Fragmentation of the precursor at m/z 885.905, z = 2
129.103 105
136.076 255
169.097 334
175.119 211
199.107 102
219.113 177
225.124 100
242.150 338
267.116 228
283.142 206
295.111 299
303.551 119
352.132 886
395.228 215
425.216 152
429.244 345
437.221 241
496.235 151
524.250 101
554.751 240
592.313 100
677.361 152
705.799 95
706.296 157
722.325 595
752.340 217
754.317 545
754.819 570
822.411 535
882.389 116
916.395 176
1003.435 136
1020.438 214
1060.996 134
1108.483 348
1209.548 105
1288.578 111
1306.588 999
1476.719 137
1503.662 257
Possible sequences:
* YMGLPTPEDNLDSYR	firm, 99%
Theoretical neutral mass: 1769.7931 Da | Intensity explained: 39% | Cleavages seen: 8 of 14 | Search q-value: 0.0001 | Protein match: Dipeptidyl peptidase 4 (DPP4, P81425) | Protein's organism: Bos taurus | Precursor neutral mass: 1769.795 Da
Annotated peaks: {"Imm-Y": 136.076, "y1": 175.119, "a2": 267.116, "b2": 295.111, "b3": 352.132, "y3": 425.216, "y9^2": 554.751, "y7": 882.389, "y9": 1108.483, "y10": 1209.548, "y11-H2O": 1288.578, "y11": 1306.588, "y13": 1476.719}

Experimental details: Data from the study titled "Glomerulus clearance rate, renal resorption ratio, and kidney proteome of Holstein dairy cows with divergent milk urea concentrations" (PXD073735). Derived from Bos taurus. The study asks why Holstein dairy cows with high milk urea concentrations have lower renal clearance of urea, uric acid and creatinine. It compares renal clearance and the kidney cortex and medulla proteome of 9 high-milk-urea cows with 9 low-milk-urea cows kept on the same diet. The sample: strain: German Holstein; material: kidney cortex and medulla; medium: total mixed ration, 15% crude protein. Digestion enzyme: trypsin. Data acquired on Q Exactive HF.